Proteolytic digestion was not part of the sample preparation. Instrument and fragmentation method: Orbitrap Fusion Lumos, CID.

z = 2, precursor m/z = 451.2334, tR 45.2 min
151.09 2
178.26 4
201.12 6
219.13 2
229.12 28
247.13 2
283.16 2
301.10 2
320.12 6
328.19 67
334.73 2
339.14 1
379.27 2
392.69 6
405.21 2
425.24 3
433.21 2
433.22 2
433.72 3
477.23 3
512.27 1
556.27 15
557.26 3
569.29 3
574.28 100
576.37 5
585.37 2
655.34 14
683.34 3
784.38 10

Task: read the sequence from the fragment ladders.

From precursor m/z 451.2334 and charge 2+, the neutral mass comes to 900.452 Da.

y ions read from the C-terminal end; the starting point is water plus a proton (19.018):
y2 219.13: +200.11 = a gap, perhaps L/I + S, or T + V
y 477.23: +258.10 = a gap consistent with E + E
y 574.28: +97.05 = P
Difference between MH+ and the last y ion: 327.18 = a gap, not read here

The b ladder begins at 1.007 (a proton) and is read from the N-terminus:
b2 229.12: +228.11 = a gap, perhaps D + L/I, or E + V, or M + P
b3 328.19: +99.07 = V
b4 425.24: +97.05 = P
b5 512.27: +87.03 = S
b6 569.29: +57.02 = G
b7 683.34: +114.05 = N
b8 784.38: +101.04 = T
From the end of the b ladder to the whole peptide (MH+, less water): 99.07 = V

So far the sequence reads (228.11 Da)VPSGNTV, with masses in place of the unread parts.

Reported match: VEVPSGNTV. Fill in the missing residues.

228.11 = VE (calculated 228.111)
Calculated mass 900.455 Da; observed 900.452 Da.

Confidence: 99%
Annotated peaks:
y2	219.13
y5	477.23
y6	574.28
b2	229.12
b3	328.19
b4	425.24
b5	512.27
b6	569.29
b7	683.34
b8	784.38
y6-18	556.27
y7-18	655.34
a2	201.12